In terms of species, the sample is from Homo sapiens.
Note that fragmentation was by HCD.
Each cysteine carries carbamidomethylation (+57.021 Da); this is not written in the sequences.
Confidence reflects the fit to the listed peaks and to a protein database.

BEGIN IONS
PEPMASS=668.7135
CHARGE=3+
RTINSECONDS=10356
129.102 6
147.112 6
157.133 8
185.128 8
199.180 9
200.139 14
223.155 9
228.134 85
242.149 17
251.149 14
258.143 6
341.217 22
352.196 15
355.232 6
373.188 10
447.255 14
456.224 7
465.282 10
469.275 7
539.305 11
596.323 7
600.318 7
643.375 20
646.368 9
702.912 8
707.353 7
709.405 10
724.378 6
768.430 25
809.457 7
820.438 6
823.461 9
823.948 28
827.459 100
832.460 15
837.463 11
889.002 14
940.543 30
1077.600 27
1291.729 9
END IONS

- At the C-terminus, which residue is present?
  Lysine, K.

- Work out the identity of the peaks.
  y1 147.112
y4 447.255
y6 643.375
y8 827.459
y9 940.543
y10 1077.600
y10++ 539.305
y12 1291.729
y12++ 646.368
y13++ 702.912
y14++ 768.430
y15++ 832.460
y16++ 889.002
b2 228.134
b3 341.217
b4 469.275
b5 600.318
y1-H2O 129.102
y2-NH3 258.143
y15-H2O++ 823.461
y15-NH3++ 823.948
a2 200.139
int. IH-CO 223.155
int. LQ 242.149
int. IH 251.149
int. TIH 352.196
int. LLQ 355.232
int. LQM 373.188
int. ITIH 465.282

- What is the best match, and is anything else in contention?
  [Carbamyl]-ALLQMITIHLPSPVTAQK, probability 0.99

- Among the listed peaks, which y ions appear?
  y1, y4, y6, y8, y9, y10, y12, y13, y14, y15 and y16.

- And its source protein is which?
  Elongation factor 2 (EEF2, P13639), residues 349 to 366.